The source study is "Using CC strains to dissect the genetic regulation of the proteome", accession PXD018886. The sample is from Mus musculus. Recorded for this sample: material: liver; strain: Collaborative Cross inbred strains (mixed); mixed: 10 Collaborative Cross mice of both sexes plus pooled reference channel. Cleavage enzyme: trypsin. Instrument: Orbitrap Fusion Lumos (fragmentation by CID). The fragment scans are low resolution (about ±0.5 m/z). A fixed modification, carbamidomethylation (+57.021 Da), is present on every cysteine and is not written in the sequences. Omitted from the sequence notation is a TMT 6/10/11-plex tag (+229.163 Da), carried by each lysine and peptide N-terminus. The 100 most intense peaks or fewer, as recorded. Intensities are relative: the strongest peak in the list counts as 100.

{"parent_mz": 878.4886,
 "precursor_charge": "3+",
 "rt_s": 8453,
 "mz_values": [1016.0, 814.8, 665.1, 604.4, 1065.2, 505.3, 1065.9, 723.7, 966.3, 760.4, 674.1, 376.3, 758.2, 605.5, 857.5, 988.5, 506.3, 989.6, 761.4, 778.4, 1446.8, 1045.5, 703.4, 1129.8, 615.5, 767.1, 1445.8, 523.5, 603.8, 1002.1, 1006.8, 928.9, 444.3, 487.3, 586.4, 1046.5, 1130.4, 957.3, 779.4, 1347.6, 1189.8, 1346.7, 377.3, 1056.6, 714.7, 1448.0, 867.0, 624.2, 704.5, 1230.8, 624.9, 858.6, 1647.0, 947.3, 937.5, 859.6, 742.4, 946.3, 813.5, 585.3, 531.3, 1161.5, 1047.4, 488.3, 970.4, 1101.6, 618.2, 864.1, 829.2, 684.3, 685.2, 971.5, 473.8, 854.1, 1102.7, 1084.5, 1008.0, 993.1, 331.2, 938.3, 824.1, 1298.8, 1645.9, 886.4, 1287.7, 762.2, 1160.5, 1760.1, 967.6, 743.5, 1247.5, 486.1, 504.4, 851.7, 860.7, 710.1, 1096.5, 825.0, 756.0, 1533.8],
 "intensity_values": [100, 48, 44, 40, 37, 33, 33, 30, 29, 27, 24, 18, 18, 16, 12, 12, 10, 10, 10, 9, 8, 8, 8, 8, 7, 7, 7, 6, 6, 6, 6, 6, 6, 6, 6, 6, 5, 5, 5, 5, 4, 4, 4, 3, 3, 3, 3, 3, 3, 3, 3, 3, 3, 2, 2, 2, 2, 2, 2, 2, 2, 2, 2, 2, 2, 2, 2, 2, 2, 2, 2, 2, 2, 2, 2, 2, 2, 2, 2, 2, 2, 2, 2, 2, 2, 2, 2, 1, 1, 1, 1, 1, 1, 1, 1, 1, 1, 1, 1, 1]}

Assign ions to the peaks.
1016.0 (b(18)^2), 814.8 (b(14)-H2O^2), 665.1 (b(11)-H2O^2), 604.4 (y(3)), 1065.2 (b(19)^2), 505.3 (y(2)), 723.7 (b(12)^2), 966.3 (b(17)^2), 760.4 (y(5)), 674.1 (b(11)^2), 376.3 (y(1)), 758.2 (b(13)-H2O^2), 605.5 (y(3) M+1), 857.5 (y(6)-H2O or b(6)-H2O), 988.5 (y(7)), 506.3 (y(2) M+1), 761.4 (y(5) M+1), 778.4 (b(5)), 1045.5 (b(8)), 703.4 (y(4)), 1129.8 (b(20)^2), 767.1 (b(13)^2), 1445.8 (b(12)), 444.3 (b(2)), 487.3 (y(2)-H2O), 586.4 (y(3)-H2O), 1046.5 (b(8) M+1), 779.4 (b(5) M+1), 1346.7 (b(11)), 377.3 (y(1) M+1), 624.2 (b(10)^2), 704.5 (y(4) M+1), 937.5 (b(16)^2), 742.4 (y(5)-H2O), 946.3 (b(7)), 531.3 (b(3)), 488.3 (y(2)-H2O M+1)

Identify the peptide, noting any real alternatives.
1) TLSSCPAVDSVVSLLDGVVEK [0.99]

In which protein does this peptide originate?
E3 ubiquitin-protein transferase MAEA (Maea, Q4VC33), residues 57 to 77.

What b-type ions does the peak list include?
b2, b3, b5, b7, b8, b10, b11, b12, b13, b16, b17, b18, b19 and b20.